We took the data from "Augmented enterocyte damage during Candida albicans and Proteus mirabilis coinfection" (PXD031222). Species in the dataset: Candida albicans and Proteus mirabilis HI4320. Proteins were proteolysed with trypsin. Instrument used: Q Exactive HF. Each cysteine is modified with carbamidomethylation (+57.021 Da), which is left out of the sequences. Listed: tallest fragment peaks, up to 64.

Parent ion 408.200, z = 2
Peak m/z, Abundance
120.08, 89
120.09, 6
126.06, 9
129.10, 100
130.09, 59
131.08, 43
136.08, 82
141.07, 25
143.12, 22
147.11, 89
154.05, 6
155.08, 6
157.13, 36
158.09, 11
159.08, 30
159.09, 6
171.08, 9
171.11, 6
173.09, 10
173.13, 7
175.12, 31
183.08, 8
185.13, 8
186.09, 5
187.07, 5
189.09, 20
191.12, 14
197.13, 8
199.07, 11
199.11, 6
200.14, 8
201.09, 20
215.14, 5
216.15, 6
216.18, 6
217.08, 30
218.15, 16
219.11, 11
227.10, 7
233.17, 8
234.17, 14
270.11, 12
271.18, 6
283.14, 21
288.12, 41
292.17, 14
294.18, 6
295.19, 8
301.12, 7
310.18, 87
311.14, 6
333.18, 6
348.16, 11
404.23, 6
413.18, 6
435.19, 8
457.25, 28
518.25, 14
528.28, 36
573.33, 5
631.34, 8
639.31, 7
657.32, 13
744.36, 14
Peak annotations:
- y1+, 147.11
- y2+, 310.18
- y3+, 457.25
- y4+, 528.28
- y5+, 657.32
- y6+, 744.36
- b2+, 159.08
- b3+, 288.12
- y1-H2O+, 129.10
- y1-NH3+, 130.09
- y2-H2O+, 292.17
- y5-H2O+, 639.31
- b2-H2O+, 141.07
- b3-H2O+, 270.11
- a2+, 131.08
- internal-EA-CO, 173.09
- internal-EA-H2O, 183.08
- internal-SE-CO, 189.09
- internal-AF-CO, 191.12
- internal-SE-H2O, 199.07
- internal-EA, 201.09
- internal-SE, 217.08
- internal-AF, 219.11
- internal-FY-CO, 283.14
- internal-FY, 311.14
- internal-EAF, 348.16
- internal-SEAF, 435.19
- Imm-F, 120.08
- Imm-Y, 136.08
Call: ASEAFYK (firm, 99%)
Modifications: none
Calculated mass: 814.3861 Da
Bond coverage: 6 of 6
Protein's organism: Proteus mirabilis
Measured neutral mass: 814.385 Da
Stretches of unproven order: none